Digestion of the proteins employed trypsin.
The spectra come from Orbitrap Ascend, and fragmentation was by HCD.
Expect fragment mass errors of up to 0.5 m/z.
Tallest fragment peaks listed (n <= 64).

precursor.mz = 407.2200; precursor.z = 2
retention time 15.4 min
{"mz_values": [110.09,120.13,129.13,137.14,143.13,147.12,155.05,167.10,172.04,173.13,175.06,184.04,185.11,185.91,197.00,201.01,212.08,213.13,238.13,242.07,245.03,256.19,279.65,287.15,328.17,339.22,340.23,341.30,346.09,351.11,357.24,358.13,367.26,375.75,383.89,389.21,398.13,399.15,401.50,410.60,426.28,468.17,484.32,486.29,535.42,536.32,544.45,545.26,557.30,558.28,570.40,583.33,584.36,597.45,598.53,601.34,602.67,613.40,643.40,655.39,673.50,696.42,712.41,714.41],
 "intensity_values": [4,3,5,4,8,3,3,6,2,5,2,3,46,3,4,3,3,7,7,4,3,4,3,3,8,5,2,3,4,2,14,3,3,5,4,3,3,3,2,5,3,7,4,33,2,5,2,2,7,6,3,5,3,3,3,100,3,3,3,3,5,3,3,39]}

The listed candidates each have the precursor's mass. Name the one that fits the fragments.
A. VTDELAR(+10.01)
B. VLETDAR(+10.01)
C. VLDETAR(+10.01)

VLDETAR(+10.01), candidate C. Matching b and y ions: 7 for A, 7 for B and 9 for C.

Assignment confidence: 0.99
Matched peaks:
185.11 y1
256.19 y2
357.24 y3
486.29 y4
601.34 y5
714.41 y6
213.13 b2
328.17 b3
167.10 y1-H2O
238.13 y2-H2O
339.22 y3-H2O
583.33 y5-H2O
696.42 y6-H2O
358.13 y3 isotope